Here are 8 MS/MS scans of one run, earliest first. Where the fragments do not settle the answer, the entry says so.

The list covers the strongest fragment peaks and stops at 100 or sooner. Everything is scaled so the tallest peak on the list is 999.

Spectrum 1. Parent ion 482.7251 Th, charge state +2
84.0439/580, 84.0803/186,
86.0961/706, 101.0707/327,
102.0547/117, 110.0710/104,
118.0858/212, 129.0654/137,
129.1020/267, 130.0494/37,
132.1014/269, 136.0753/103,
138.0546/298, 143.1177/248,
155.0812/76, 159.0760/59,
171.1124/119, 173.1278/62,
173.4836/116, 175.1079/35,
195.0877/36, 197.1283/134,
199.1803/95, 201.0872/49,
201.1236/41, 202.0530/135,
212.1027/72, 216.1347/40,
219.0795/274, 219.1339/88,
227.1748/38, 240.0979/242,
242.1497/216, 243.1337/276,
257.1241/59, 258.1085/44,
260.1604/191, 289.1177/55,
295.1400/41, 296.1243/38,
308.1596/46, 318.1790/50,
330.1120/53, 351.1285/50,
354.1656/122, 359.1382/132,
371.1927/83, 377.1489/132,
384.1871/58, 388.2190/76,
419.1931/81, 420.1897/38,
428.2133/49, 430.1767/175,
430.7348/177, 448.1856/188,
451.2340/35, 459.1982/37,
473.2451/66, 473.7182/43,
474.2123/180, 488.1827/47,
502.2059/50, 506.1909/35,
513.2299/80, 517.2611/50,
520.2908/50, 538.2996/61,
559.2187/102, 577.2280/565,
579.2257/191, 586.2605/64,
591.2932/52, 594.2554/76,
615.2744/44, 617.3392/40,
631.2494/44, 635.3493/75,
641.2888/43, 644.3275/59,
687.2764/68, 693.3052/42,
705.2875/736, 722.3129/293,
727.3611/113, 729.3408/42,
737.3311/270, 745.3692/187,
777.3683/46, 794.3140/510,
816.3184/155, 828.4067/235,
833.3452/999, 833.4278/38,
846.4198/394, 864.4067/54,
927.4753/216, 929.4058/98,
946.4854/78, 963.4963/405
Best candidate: AM(+15.99)ASAEQQL - 0.99
Chemical formula: C38H65N11O16S; Precursor mass error: +2.6 ppm; Intensity explained: 47%; Cleavages seen: 6 of 8; Species: Homo sapiens
What each peak is:
132.1014: y1 +L
260.1604: y2 +Q
388.2190: y3 +Q
517.2611: y4 +E
219.0795: b2 +AM(+15.99)
377.1489: b4 +AS
448.1856: b5 +A
577.2280: b6 +E
705.2875: b7 +Q
833.3452: b8 +Q
242.1497: y2-H2O
243.1337: y2-NH3
371.1927: y3-NH3
729.3408: y7-NH3
155.0812: b2-CH4SO
359.1382: b4-H2O
384.1871: b5-CH4SO
430.1767: b5-H2O
513.2299: b6-CH4SO
559.2187: b6-H2O
641.2888: b7-CH4SO
687.2764: b7-H2O
816.3184: b8-NH3
420.1897: a5
473.7182: p-H2O++
474.2123: p-NH3++
84.0439: immonium E-H2O
86.0961: immonium L/I
101.0707: immonium Q
102.0547: immonium E

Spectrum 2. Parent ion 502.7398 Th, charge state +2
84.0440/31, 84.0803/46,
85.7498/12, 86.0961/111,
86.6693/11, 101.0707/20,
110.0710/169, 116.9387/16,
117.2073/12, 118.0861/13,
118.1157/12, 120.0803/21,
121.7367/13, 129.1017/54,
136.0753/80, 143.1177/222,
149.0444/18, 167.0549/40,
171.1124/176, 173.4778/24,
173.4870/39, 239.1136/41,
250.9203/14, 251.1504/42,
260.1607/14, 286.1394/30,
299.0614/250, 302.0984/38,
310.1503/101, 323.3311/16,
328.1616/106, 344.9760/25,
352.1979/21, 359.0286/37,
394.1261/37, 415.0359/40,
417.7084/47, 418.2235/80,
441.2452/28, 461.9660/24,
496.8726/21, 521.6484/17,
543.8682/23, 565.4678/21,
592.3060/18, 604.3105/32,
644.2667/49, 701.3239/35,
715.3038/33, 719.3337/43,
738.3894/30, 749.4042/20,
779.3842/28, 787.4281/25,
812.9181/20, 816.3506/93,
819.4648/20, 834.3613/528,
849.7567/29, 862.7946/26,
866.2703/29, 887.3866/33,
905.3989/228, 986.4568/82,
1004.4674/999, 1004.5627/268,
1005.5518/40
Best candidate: VADDYIHTA - 0.99
Chemical formula: C44H65N11O16; Precursor mass error: +4.0 ppm; Intensity explained: 65%; Cleavages seen: 6 of 8; Species: Homo sapiens
What each peak is:
328.1616: y3 +HTA
441.2452: y4 +I
604.3105: y5 +Y
719.3337: y6 +D
834.3613: y7 +D
905.3989: y8 +A
171.1124: b2 +VA
286.1394: b3 +D
310.1503: y3-H2O
701.3239: y6-H2O
816.3506: y7-H2O
887.3866: y8-H2O
143.1177: a2
1004.4674: p
239.1136: int(HT)
251.1504: int(IH)
302.0984: int(ADD)
352.1979: int(IHT)
394.1261: int(DDY)
86.0961: immonium L/I
110.0710: immonium H
136.0753: immonium Y

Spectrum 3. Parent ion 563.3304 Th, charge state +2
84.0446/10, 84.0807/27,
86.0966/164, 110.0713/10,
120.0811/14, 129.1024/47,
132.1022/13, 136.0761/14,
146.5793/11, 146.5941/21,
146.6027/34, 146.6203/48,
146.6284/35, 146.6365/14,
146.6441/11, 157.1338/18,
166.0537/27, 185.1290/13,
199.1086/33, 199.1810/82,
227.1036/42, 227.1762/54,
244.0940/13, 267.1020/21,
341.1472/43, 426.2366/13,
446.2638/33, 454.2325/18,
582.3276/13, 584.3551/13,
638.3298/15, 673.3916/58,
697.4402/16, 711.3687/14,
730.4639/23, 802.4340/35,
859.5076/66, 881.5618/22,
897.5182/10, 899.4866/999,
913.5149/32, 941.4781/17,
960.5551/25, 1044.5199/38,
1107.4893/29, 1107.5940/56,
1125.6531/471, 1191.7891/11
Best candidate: LLPENLKEGL - 0.99
Chemical formula: C51H88N12O16; Precursor mass error: +1.9 ppm; Intensity explained: 75%; Cleavages seen: 5 of 9; Species: Homo sapiens
What each peak is:
132.1022: y1 +L
446.2638: y4 +KEG
673.3916: y6 +NL
802.4340: y7 +E
899.4866: y8 +P
227.1762: b2 +LL
199.1810: a2
1125.6531: p
199.1086: int(PE-CO)
227.1036: int(PE)
244.0940: int(EN)
341.1472: int(PEN)
454.2325: int(LPEN)
582.3276: int(PENLK)
711.3687: int(PENLKE)
84.0446: immonium E-H2O
84.0807: immonium K-NH3
86.0966: immonium L/I
Likely co-fragmented peptide: ALIRYLETM(+15.99), 2+, precursor 563.30. Ions: y1 166.0537, b2 185.1290, y2 267.1020, b6 730.4639, b7 859.5076, y7 941.4781, b8 960.5551

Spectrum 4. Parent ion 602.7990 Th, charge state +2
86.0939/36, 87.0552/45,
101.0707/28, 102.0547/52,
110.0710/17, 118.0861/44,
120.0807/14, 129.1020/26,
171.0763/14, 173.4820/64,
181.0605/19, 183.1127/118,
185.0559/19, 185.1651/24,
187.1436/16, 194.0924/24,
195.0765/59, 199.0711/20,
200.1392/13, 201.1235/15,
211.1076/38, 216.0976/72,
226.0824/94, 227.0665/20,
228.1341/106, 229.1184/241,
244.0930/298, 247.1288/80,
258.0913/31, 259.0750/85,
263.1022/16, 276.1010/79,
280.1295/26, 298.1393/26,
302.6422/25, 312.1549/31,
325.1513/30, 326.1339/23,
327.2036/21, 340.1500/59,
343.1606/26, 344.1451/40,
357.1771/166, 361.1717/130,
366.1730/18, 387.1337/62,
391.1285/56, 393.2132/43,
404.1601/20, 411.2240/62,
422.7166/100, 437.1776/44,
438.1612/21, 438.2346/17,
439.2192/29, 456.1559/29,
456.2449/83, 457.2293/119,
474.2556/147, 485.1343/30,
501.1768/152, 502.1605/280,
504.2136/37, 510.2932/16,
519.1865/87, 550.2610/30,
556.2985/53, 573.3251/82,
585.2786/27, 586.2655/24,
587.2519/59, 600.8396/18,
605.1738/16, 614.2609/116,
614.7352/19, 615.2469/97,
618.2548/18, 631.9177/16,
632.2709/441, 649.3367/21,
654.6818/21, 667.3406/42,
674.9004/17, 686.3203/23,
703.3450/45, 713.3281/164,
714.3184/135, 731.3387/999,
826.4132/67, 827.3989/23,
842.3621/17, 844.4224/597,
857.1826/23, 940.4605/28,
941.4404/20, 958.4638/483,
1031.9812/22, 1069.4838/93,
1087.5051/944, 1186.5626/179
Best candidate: QM(+15.99)QDIVLNEV - 0.99
Chemical formula: C50H85N13O19S; Precursor mass error: +2.4 ppm; Intensity explained: 78%; Cleavages seen: 8 of 9; Species: Homo sapiens
What each peak is:
118.0861: y1 +V
247.1288: y2 +E
361.1717: y3 +N
474.2556: y4 +L
573.3251: y5 +V
276.1010: b2 +QM(+15.99)
404.1601: b3 +Q
519.1865: b4 +D
632.2709: b5 +I
731.3387: b6 +V
844.4224: b7 +L
958.4638: b8 +N
1087.5051: b9 +E
229.1184: y2-H2O
343.1606: y3-H2O
344.1451: y3-NH3
456.2449: y4-H2O
457.2293: y4-NH3
556.2985: y5-NH3
258.0913: b2-H2O
259.0750: b2-NH3
387.1337: b3-NH3
501.1768: b4-H2O
502.1605: b4-NH3
614.2609: b5-H2O
615.2469: b5-NH3
667.3406: b6-CH4SO
713.3281: b6-H2O
714.3184: b6-NH3
826.4132: b7-H2O
827.3989: b7-NH3
940.4605: b8-H2O
941.4404: b8-NH3
101.0707: a1
703.3450: a6
200.1392: int(LN-CO)
216.0976: int(QD-CO)
228.1341: int(LN)
244.0930: int(QD)
327.2036: int(VLN)
357.1771: int(QDI)
391.1285: int(M(+15.99)QD)
504.2136: int(M(+15.99)QDI)
87.0552: immonium N
102.0547: immonium E

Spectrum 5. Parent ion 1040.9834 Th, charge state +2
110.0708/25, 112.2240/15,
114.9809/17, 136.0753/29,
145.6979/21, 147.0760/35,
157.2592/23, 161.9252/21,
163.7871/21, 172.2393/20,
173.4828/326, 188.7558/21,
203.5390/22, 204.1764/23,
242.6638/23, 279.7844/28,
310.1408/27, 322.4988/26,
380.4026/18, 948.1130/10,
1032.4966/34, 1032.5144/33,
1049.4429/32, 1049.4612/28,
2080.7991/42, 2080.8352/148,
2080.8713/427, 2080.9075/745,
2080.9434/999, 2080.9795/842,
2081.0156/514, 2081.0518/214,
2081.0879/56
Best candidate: FM(+15.99)HDAVFGQPGGLGNNIYQ - 0.60
What each peak is:
147.0760: y1 +Q
310.1408: y2 +Y
1032.5144: y10
1049.4429: b9
2080.9434: p
110.0708: immonium H
136.0753: immonium Y

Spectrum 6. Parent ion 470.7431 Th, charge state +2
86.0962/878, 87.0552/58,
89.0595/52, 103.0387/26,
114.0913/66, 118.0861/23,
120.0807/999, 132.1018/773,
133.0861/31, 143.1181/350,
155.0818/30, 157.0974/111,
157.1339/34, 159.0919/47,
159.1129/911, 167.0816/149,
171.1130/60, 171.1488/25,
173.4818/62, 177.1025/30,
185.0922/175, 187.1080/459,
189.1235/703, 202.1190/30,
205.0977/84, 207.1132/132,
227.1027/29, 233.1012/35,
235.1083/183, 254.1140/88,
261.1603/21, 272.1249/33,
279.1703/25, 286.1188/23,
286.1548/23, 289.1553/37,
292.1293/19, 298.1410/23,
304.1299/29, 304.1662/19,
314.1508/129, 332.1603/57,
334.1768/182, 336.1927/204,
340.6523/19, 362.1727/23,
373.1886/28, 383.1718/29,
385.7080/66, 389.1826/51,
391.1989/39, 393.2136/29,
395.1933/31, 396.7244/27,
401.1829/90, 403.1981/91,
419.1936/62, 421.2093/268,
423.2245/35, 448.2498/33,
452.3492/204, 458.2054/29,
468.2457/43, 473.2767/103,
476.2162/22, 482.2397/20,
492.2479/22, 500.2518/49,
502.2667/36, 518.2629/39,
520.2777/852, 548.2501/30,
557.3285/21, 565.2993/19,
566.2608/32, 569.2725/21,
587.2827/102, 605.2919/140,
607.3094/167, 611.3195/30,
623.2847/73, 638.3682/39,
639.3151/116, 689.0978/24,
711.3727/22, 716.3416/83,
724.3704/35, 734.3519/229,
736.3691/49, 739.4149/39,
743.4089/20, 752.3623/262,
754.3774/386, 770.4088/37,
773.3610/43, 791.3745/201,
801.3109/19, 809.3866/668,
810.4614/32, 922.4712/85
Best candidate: SVFSPSFGL - 0.99
Chemical formula: C45H65N9O13; Precursor mass error: +1.6 ppm; Intensity explained: 79%; Cleavages seen: 7 of 8; Species: Homo sapiens
What each peak is:
132.1018: y1 +L
189.1235: y2 +G
336.1927: y3 +F
423.2245: y4 +S
520.2777: y5 +P
607.3094: y6 +S
754.3774: y7 +F
187.1080: b2 +SV
334.1768: b3 +F
421.2093: b4 +S
518.2629: b5 +P
605.2919: b6 +S
752.3623: b7 +F
809.3866: b8 +G
114.0913: y1-H2O
171.1130: y2-H2O
502.2667: y5-H2O
736.3691: y7-H2O
403.1981: b4-H2O
500.2518: b5-H2O
587.2827: b6-H2O
734.3519: b7-H2O
791.3745: b8-H2O
159.1129: a2
393.2136: a4
724.3704: a7
157.0974: int(SP-CO)
167.0816: int(SP-H2O)
177.1025: int(FG-CO)
185.0922: int(SP)
205.0977: int(FG)
207.1132: int(FS-CO)
235.1083: int(FS)
254.1140: int(SPS-H2O)
272.1249: int(SPS)
292.1293: int(SFG)
314.1508: int(FSP-H2O)
332.1603: int(FSP)
389.1826: int(PSFG)
419.1936: int(FSPS)
86.0962: immonium L/I
120.0807: immonium F

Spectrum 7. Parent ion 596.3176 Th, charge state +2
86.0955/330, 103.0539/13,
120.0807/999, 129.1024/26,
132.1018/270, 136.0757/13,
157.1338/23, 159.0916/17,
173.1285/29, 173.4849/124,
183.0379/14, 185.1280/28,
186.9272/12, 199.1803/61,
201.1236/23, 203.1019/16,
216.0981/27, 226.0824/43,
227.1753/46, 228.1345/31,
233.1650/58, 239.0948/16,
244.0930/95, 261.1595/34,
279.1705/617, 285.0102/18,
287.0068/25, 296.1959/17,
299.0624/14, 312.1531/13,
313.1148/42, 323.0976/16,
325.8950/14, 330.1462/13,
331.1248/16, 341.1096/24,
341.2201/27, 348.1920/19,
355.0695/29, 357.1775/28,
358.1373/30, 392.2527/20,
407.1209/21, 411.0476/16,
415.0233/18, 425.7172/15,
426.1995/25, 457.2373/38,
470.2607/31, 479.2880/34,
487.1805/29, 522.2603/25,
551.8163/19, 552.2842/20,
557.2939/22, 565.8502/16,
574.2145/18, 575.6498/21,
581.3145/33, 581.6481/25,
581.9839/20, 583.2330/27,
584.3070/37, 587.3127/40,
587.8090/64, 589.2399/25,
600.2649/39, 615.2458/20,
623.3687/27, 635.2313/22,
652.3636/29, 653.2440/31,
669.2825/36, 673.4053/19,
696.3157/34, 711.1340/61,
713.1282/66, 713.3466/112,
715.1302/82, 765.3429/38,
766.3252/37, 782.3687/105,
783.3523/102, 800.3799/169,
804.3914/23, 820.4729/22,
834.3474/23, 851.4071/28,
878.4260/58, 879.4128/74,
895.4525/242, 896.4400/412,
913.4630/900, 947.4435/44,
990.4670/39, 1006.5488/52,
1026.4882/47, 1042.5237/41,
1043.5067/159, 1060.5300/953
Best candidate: LLNENESLFL - 0.98
Chemical formula: C54H86N12O18; Precursor mass error: +2.0 ppm; Intensity explained: 78%; Cleavages seen: 8 of 9; Species: Homo sapiens
What each peak is:
132.1018: y1 +L
279.1705: y2 +F
392.2527: y3 +L
479.2880: y4 +S
851.4071: y7 +ENE
227.1753: b2 +LL
341.2201: b3 +N
470.2607: b4 +E
584.3070: b5 +N
713.3466: b6 +E
800.3799: b7 +S
913.4630: b8 +L
1060.5300: b9 +F
261.1595: y2-H2O
947.4435: y8-H2O
696.3157: b6-NH3
782.3687: b7-H2O
783.3523: b7-NH3
895.4525: b8-H2O
896.4400: b8-NH3
1042.5237: b9-H2O
1043.5067: b9-NH3
199.1803: a2
587.3127: p-H2O++
587.8090: p-NH3++
173.1285: int(SL-CO)
201.1236: int(SL)
216.0981: int(NE-CO)
226.0824: int(NE-H2O)
228.1345: int(LN)
244.0930: int(NE)
313.1148: int(NES-H2O)
331.1248: int(NES)
348.1920: int(SLF)
357.1775: int(LNE)
358.1373: int(NEN)
487.1805: int(NENE)
86.0955: immonium L/I
120.0807: immonium F

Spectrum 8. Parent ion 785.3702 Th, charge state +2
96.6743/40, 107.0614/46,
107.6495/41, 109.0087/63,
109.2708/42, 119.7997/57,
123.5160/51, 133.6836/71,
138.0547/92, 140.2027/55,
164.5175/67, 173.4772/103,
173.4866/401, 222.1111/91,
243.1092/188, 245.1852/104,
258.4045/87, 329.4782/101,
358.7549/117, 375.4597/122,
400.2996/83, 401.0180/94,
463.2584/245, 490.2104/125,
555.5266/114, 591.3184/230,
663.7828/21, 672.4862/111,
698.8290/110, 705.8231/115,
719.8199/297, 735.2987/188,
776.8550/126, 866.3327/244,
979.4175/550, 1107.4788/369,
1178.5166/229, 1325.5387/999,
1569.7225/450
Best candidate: NQFDTEMLQAM(+15.99)IL - 0.99
Chemical formula: C67H108N16O23S2; Precursor mass error: +2.8 ppm; Intensity explained: 59%; Cleavages seen: 7 of 12
What each peak is:
245.1852: y2 +IL
463.2584: y4 +AM(+15.99)
591.3184: y5 +Q
243.1092: b2 +NQ
735.2987: b6
866.3327: b7 +M
979.4175: b8 +L
1107.4788: b9 +Q
1178.5166: b10 +A
1325.5387: b11 +M(+15.99)
776.8550: p-NH3++
1569.7225: p

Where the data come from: The sample was sourced from Homo sapiens. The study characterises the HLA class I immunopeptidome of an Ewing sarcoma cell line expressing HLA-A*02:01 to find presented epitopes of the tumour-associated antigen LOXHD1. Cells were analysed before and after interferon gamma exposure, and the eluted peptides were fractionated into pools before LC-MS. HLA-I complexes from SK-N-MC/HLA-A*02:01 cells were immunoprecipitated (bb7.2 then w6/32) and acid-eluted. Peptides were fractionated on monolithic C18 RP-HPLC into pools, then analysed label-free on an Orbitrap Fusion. Recorded for this sample: run type: fraction series; strain: SK-N-MC expressing HLA-A*02:01; material: cells; health: Ewing sarcoma; treatment: untreated; extract: HLA class I peptides (bb7.2 immunoprecipitation); fraction: 2. Keep in mind that nobody digested this sample with a protease before measuring it. Which instrument? Orbitrap Fusion.